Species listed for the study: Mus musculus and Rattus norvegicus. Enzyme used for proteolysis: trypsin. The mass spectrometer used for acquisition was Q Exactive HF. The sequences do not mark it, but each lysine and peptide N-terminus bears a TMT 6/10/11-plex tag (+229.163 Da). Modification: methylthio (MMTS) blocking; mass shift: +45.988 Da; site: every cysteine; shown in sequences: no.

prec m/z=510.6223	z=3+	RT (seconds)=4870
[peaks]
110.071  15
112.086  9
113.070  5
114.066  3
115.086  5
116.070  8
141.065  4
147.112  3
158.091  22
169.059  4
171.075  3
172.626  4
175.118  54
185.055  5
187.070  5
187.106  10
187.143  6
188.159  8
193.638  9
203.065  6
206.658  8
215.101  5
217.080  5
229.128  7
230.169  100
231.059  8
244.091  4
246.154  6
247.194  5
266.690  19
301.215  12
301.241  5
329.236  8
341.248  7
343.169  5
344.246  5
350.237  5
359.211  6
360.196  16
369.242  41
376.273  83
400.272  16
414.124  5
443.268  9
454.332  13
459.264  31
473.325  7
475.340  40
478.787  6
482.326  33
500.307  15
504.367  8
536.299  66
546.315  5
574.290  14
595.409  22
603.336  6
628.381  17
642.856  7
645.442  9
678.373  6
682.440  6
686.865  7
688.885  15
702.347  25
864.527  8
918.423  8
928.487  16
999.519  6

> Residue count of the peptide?
A total of 12 residues.

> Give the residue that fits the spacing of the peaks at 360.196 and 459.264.
The difference is 99.068, which corresponds to valine (V), residue mass 99.068.

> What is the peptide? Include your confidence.
RLLSEGADVNAR
Match probability: 0.99

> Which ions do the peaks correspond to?
112.086 is immonium R-NH3, 158.091 is y1-NH3, 175.118 is y1, 193.638 is b1 2+, 229.128 is y2-NH3, 230.169 is cleaved tag, 244.091 is internal GAD, 246.154 is y2, 343.169 is y3-NH3, 350.237 is b4 2+, 360.196 is y3, 443.268 is b6 2+, 459.264 is y4, 478.787 is b7 2+, 482.326 is b2-NH3, 536.299 is b8 2+, 574.290 is y5, 595.409 is b3-NH3, 642.856 is b10 2+, 678.373 is b11 2+, 682.440 is b4-NH3, 702.347 is y7, 918.423 is y9

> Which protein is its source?
Mitochondrial disaggregase (Clpb, Q60649, Mus musculus), residues 152 to 163; it is shared, with other genes numbering 1.

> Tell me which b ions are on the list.
b1, b4, b6, b7, b8, b10 and b11.

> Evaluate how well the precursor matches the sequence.
Computed m/z 510.6248, giving -4.8 ppm error.